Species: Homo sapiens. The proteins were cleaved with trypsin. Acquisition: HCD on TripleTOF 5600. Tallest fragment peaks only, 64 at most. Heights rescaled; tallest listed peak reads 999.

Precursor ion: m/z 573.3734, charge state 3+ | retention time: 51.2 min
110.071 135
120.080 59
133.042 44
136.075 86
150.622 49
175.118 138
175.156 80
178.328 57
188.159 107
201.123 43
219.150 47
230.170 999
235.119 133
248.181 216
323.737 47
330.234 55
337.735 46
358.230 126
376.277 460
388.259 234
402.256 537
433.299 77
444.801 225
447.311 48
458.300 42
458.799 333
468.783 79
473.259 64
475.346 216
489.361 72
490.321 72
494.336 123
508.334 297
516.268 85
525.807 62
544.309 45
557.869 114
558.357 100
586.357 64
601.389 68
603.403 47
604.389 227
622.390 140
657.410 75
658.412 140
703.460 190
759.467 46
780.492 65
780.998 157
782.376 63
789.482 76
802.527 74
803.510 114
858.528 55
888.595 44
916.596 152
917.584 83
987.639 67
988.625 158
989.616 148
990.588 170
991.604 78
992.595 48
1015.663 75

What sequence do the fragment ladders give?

The precursor sits at m/z 573.3734 with charge 3+, so the neutral mass is 1717.098 Da.

y series read C-terminus first; origin at water plus a proton (19.018):
y1 376.277: +357.259 = K(+229.16)
y2 475.346: +99.069 = V
y3 604.389: +129.043 = E
y4 703.460: +99.071 = V
y5 802.527: +99.067 = V
Final y -> MH+: 915.58 = a gap, left open

Start at 1.007 (a proton) and follow the b series from the N-terminus:
b? 803.510: +802.503 = a gap, left open
b? 916.596: +113.086 = L/I
b? 1015.663: +99.067 = V

Together the steps give <gap 802.503>LVVEVK(tmt), with each open stretch written as its mass. L is written for L/I.

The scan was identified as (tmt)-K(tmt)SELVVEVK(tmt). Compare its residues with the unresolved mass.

- (tmt)-K(tmt)SE: calculated 802.495, observed 802.503
Whole peptide: calculated 1717.096 Da, measured 1717.098.

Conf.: 99%
Identified fragments: 230.170 [cleaved tag], 337.735 [b2++], 376.277 [y1], 402.256 [b3++], 458.799 [b4++], 475.346 [y2], 508.334 [b5++], 557.869 [b6++], 604.389 [y3], 622.390 [b7++], 703.460 [y4], 802.527 [y5], 803.510 [b3], 888.595 [a4], 916.596 [b4], 1015.663 [b5]